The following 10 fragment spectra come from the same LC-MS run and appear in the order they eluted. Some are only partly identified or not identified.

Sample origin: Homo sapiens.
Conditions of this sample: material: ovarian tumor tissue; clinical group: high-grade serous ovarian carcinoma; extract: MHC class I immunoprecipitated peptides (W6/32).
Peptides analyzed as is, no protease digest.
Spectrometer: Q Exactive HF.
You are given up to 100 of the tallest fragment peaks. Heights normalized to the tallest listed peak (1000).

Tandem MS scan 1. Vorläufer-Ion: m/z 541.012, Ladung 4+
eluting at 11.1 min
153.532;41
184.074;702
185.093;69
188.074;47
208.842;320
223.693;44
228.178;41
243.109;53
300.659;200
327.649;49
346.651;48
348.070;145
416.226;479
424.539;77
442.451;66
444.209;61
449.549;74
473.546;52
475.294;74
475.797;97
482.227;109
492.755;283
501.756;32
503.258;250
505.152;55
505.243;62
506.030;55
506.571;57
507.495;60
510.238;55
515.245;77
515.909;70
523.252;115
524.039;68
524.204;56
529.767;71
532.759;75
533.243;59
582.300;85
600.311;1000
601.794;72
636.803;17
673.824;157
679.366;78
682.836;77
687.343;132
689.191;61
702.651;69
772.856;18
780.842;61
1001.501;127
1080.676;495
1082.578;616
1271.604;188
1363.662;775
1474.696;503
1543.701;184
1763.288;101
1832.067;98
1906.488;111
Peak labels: y4 at 416.226 | y5 at 503.258 | y6 at 600.311 | y6^2 at 300.659 | y7 at 687.343 | b6 at 679.366 | b9 at 1001.501 | b10^2 at 529.767 | b12^2 at 601.794 | b14^2 at 673.824 | b14^3 at 449.549 | b15 at 1474.696 | y6-18 at 582.300 | b13-18 at 1271.604 | b16-18 at 1543.701 | b16-17^2 at 772.856
Best hit: RQSLGHGQHGSGSGQSPSPSRG
Estimated probability: 90%
Modified residues: none
Explained intensity: 39%
Stretches of unproven order: R1-H6, G7-H9, S11-G12, S13-G14, P19-G22

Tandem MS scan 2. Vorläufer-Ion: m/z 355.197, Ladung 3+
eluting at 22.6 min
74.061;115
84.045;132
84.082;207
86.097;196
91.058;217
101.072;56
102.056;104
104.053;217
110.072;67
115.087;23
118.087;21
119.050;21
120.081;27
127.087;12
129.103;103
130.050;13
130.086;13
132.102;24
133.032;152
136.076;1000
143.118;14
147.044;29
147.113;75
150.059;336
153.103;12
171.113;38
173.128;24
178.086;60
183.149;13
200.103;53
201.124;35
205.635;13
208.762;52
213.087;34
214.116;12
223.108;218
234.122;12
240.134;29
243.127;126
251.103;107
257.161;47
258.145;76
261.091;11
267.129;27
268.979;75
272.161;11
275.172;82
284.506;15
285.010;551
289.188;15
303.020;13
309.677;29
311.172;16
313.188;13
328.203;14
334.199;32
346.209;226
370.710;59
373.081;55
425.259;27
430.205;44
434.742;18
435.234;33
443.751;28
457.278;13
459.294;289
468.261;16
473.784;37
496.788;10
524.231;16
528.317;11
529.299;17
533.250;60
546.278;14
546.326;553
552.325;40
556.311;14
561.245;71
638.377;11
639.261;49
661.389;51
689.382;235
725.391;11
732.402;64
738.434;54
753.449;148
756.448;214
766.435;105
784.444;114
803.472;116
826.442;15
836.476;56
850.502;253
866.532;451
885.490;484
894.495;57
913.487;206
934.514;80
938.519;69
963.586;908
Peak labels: y1 at 147.113 | y1^2 at 74.061 | y2 at 275.172 | y3 at 346.209 | y4 at 459.294 | y6 at 689.382 | y8^2 at 468.261 | y1-18 at 129.103 | y1-17 at 130.086 | y2-18 at 257.161 | y2-17 at 258.145 | a1 at 101.072 | immonium E-18 at 84.045 | immonium K-17 at 84.082 | immonium L/I at 86.097 | immonium E at 102.056 | immonium F at 120.081
Best hit: QVFTELAQK
Estimated probability: 90%
Modified residues: none
Explained intensity: 19%
Stretches of unproven order: V2-F3, T4-E5

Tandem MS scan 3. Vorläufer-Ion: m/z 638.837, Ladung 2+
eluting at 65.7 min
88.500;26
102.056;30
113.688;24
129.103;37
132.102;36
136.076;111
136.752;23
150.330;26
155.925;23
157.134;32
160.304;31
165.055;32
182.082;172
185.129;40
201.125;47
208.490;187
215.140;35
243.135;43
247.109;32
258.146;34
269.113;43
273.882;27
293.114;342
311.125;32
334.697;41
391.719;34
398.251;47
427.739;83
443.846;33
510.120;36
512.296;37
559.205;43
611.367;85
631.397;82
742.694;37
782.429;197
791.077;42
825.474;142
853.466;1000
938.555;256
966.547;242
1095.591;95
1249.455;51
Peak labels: y1 at 182.082 | y2 at 311.125 | b3 at 398.251 | b4 at 512.296 | b5 at 611.367 | b6^2 at 334.697 | b7 at 782.429 | b7^2 at 391.719 | b8 at 853.466 | b9 at 966.547 | b10 at 1095.591 | y2-18 at 293.114 | a8 at 825.474 | a9 at 938.555 | int. AL-28 at 157.134 | int. AL at 185.129 | int. LE-28 at 215.140 | int. LE at 243.135 | immonium E at 102.056 | immonium Y at 136.076
Best hit: RQINVGNALEY
Estimated probability: 99%
Modified residues: none
Explained intensity: 74%
Stretches of unproven order: R1-I3

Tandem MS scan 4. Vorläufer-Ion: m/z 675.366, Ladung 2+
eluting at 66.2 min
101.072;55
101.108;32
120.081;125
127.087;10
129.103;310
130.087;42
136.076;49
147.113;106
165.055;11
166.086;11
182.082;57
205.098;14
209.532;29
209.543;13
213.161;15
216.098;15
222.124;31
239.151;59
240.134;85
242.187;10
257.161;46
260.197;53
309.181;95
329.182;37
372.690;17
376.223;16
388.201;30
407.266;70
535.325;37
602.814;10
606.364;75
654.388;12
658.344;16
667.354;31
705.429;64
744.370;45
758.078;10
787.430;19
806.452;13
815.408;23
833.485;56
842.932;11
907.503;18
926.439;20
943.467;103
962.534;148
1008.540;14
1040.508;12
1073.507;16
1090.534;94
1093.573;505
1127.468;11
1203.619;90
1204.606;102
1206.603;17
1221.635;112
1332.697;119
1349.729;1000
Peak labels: y1 at 147.113 | y2 at 260.197 | y3 at 407.266 | y4 at 535.325 | y5 at 606.364 | y6 at 705.429 | y7 at 833.485 | y8 at 962.534 | y9 at 1093.573 | y10 at 1221.635 | b2 at 257.161 | b3 at 388.201 | b6 at 744.370 | b6^2 at 372.690 | b7 at 815.408 | b8 at 943.467 | b9 at 1090.534 | b10 at 1203.619 | y1-18 at 129.103 | y1-17 at 130.087 | y2-18 at 242.187 | y10-17 at 1204.606 | b2-18 at 239.151 | b2-17 at 240.134 | b8-17 at 926.439 | b9-17 at 1073.507 | a1 at 101.108 | prec at 1349.729 | immonium Q at 101.072 | immonium F at 120.081
Best hit: KQMEQVAQFLK
Estimated probability: 99%
Modified residues: none
Explained intensity: 83%
Stretches of unproven order: none

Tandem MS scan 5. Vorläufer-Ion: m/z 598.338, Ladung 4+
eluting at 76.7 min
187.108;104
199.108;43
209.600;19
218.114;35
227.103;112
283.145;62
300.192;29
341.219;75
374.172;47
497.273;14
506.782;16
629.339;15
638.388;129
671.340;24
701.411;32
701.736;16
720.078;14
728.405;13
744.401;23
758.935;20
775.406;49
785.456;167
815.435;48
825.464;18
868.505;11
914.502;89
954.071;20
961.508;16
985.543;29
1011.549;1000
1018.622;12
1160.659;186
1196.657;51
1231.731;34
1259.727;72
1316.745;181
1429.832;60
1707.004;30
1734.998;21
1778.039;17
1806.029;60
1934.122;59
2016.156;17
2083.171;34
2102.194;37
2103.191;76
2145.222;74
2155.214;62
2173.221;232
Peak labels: y2 at 218.114 | y8 at 775.406 | y10 at 961.508 | b10 at 1160.659 | b11 at 1259.727 | b12 at 1316.745 | b13 at 1429.832 | b14^2 at 758.935 | b20 at 2102.194 | b21 at 2173.221 | b21-18 at 2155.214 | a2 at 283.145 | a11 at 1231.731 | a21 at 2145.222 | int. LSV at 300.192 | b20+i at 2103.191
Best hit: FYKGIRPAINVGLSVSRVGSAAQ
Estimated probability: 90%
Modified residues: none
Explained intensity: 34%
Stretches of unproven order: F1-N10, S16-S20, A22-Q23
Another precursor seems to contribute: SVPEFPLSPPK/2 at m/z 599.33, with b2 at 187.108 | y3 at 341.219 | y6 at 638.388 | y7 at 785.456 | y8 at 914.502 | y9 at 1011.549

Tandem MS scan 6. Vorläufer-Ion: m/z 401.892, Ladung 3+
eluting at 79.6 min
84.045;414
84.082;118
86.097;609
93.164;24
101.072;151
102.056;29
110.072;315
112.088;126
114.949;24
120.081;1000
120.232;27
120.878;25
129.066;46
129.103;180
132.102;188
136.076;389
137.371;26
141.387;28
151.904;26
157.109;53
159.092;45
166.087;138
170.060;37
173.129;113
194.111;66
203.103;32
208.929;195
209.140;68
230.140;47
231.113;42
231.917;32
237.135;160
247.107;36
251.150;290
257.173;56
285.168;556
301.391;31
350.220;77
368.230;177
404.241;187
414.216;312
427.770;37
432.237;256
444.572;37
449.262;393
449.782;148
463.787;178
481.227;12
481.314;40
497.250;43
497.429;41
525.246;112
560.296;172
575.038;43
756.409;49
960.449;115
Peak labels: y1 at 132.102 | y3 at 368.230 | y4 at 481.314 | b2 at 285.168 | b3 at 432.237 | b4 at 560.296 | y3-18 at 350.220 | a2 at 257.173 | a3 at 404.241 | int. HV-28 at 209.140 | int. HV at 237.135 | int. LH at 251.150 | int. YLH at 414.216 | immonium Q-17 at 84.045 | immonium L/I at 86.097 | immonium Q at 101.072 | immonium H at 110.072 | immonium R-17 at 112.088 | immonium F at 120.081 | immonium Y at 136.076
Best hit: RQFQYLHVL
Estimated probability: 99%
Modified residues: none
Explained intensity: 68%
Stretches of unproven order: R1-Q2, H7-V8

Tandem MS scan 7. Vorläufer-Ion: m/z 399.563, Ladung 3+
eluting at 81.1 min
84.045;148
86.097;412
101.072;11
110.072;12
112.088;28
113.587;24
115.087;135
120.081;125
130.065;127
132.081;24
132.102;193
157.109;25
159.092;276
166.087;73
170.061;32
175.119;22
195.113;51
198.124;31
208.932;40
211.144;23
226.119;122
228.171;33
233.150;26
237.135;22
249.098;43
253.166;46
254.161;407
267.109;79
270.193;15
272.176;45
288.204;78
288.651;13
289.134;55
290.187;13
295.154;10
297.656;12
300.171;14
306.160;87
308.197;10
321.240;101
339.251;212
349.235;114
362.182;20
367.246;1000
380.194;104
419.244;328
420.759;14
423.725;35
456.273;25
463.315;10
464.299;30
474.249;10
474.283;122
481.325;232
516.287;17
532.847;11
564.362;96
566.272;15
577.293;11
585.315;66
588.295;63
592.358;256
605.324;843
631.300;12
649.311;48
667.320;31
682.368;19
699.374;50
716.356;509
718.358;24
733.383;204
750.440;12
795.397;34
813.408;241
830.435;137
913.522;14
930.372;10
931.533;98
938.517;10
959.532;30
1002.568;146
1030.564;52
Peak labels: y2 at 306.160 | y3 at 419.244 | y4 at 605.324 | y5 at 733.383 | y6 at 830.435 | b2 at 254.161 | b3 at 367.246 | b4 at 464.299 | b5 at 592.358 | y2-17 at 289.134 | y4-17 at 588.295 | y5-17 at 716.356 | y6-17 at 813.408 | b2-17 at 237.135 | b3-18 at 349.235 | b3-18^2 at 175.119 | a3 at 339.251 | a5 at 564.362 | int. PQ-28 at 198.124 | int. PI at 211.144 | int. PQ at 226.119 | int. IR at 270.193 | int. WI-28 at 272.176 | int. WI at 300.171 | int. PIP at 308.197 | int. WIR at 456.273 | immonium Q-17 at 84.045 | immonium L/I at 86.097 | immonium Q at 101.072 | immonium R-17 at 112.088 | immonium W at 159.092
Best hit: RPIPQWIRM
Estimated probability: 99%
Modified residues: none
Explained intensity: 69%
Stretches of unproven order: R1-P2, R8-M9

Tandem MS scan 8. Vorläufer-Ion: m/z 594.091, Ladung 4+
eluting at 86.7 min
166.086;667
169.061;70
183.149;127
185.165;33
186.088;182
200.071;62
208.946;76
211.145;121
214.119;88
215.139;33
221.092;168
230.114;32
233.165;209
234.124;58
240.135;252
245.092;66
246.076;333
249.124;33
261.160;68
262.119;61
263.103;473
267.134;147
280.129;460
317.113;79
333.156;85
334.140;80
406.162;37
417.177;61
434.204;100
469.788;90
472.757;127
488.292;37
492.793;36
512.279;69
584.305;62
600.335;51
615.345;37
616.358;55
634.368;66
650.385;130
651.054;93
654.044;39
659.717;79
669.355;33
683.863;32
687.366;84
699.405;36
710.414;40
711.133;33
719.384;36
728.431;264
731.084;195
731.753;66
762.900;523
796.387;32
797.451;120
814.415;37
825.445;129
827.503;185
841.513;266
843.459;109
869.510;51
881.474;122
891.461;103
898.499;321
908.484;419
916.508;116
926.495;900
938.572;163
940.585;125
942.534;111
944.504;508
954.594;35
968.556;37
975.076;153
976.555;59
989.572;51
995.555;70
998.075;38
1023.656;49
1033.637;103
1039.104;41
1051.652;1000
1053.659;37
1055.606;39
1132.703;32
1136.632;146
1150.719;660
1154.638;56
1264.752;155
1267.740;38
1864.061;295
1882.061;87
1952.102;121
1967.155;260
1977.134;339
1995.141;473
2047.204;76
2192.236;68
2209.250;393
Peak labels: y1 at 166.086 | y2 at 280.129 | b7 at 843.459 | b8 at 944.504 | b8^2 at 472.757 | b10 at 1154.638 | b11 at 1267.740 | b11^2 at 634.368 | b17 at 1882.061 | b18 at 1995.141 | b18^2 at 998.075 | y2-18 at 262.119 | y2-17 at 263.103 | y17-17^2 at 942.534 | b2-18 at 240.135 | b5-18 at 584.305 | b7-18 at 825.445 | b8-18 at 926.495 | b9-18^2 at 512.279 | b10-18 at 1136.632 | b17-18 at 1864.061 | b18-18 at 1977.134 | b18-17^2 at 989.572 | b19-17^2 at 1039.104 | a8 at 916.508 | a18 at 1967.155 | int. AGT at 230.114
Best hit: EKSKEQLTPLIKKAGTELVNF
Estimated probability: 90%
Modified residues: none
Explained intensity: 39%
Stretches of unproven order: E1-L7, P9-L10, K12-E17

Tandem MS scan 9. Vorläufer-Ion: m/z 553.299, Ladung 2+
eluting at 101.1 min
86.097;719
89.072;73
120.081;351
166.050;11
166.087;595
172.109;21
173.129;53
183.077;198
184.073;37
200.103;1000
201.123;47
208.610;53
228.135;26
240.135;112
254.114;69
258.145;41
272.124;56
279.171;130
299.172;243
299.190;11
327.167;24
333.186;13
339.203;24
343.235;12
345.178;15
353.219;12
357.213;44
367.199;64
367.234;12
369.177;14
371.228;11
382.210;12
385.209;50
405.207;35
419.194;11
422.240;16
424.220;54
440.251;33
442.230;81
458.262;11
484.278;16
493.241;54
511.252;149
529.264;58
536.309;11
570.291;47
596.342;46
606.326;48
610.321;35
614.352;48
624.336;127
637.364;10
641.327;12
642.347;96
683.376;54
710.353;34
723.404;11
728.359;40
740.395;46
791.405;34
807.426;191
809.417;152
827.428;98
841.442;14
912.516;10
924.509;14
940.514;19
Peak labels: y1 at 166.087 | y2 at 279.171 | y5 at 536.309 | y8 at 807.426 | b2 at 200.103 | b3 at 299.172 | b6 at 570.291 | b7 at 683.376 | b8 at 740.395 | b9 at 827.428 | b10 at 940.514 | b2-17 at 183.077 | b9-18 at 809.417 | a2 at 172.109 | a10 at 912.516 | int. SL-28 at 173.129 | int. SL at 201.123 | int. QV at 228.135 | int. SLG-18 at 240.135 | int. PSS-18 at 254.114 | int. SLG at 258.145 | int. PSS at 272.124 | int. SSLG at 345.178 | int. LGSL at 371.228 | int. PSSL at 385.209 | int. PSSLG at 442.230 | int. PSSLGS at 529.264 | immonium L/I at 86.097 | immonium F at 120.081
Best hit: AQVPSSLGSLF
Estimated probability: 99%
Modified residues: none
Explained intensity: 77%
Stretches of unproven order: A1-Q2, P4-S6

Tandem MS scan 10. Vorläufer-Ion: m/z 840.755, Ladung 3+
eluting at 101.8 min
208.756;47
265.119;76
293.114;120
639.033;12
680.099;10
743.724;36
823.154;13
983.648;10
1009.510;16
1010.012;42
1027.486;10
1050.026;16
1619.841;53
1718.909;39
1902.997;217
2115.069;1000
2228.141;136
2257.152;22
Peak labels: y17 at 1902.997 | y18^2 at 1009.510 | y19 at 2115.069 | y20 at 2228.141 | b2 at 293.114 | a2 at 265.119
Best hit: YELPDGQVITIGNERFRCPEAL
Estimated probability: 30%
Runners-up: YELPDGQVITIGNERFRCPEAI (confidence 30%)
The I/L forms fit the peaks equally well.